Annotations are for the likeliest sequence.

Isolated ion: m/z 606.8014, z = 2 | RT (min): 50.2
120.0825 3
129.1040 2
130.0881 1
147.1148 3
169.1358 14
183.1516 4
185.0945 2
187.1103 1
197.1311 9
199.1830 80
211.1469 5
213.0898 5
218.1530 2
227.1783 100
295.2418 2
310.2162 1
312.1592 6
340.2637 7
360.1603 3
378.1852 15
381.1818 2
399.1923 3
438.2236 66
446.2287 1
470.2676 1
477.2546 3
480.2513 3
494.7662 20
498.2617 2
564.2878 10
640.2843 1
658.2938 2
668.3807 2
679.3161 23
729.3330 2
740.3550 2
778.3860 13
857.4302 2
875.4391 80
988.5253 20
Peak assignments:
147.11: y1+ +K
740.36: y6+
213.09: b2+ +PD
360.16: b3+ +F
130.09: y1-NH3+
185.09: a2+
120.08: immonium F
Putative IDs:
1. PDFITFDTEK - 35%

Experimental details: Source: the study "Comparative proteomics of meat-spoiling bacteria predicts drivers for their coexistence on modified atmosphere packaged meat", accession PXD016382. Conditions of this sample: material: bacterial cells; medium: meat simulation medium; time: exponential growth phase. The protein sample was treated with trypsin for digestion. Measured on Q Exactive HF-X (HCD).